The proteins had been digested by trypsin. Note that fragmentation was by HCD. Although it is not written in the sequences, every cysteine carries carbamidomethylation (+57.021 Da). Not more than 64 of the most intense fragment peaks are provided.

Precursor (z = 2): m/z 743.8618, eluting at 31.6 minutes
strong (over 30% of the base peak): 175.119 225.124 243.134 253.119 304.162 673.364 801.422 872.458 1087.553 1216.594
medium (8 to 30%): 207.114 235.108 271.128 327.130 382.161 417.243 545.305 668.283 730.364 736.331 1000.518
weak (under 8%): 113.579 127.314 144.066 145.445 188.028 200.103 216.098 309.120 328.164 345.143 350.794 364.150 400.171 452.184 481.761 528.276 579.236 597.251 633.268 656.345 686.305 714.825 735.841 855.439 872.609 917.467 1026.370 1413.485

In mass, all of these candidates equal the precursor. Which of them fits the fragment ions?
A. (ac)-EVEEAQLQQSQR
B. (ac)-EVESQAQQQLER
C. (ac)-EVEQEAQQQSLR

B
The number of matched b and y ions is 5 for A, 13 for B and 5 for C.

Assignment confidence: 0.99
Assignments:
175.119 y1+
304.162 y2+
417.243 y3+
545.305 y4+
673.364 y5+
801.422 y6+
872.458 y7+
1000.518 y8+
1087.553 y9+
1216.594 y10+
271.128 b2+
400.171 b3+
686.305 b6+
528.276 y4-NH3+
855.439 y7-NH3+
253.119 b2-H2O+
382.161 b3-H2O+
597.251 b5-H2O+
668.283 b6-H2O+
144.066 a1+
243.134 a2+
200.103 internal QA
216.098 internal SQ
327.130 internal ESQ-H2O
328.164 internal QAQ
345.143 internal ESQ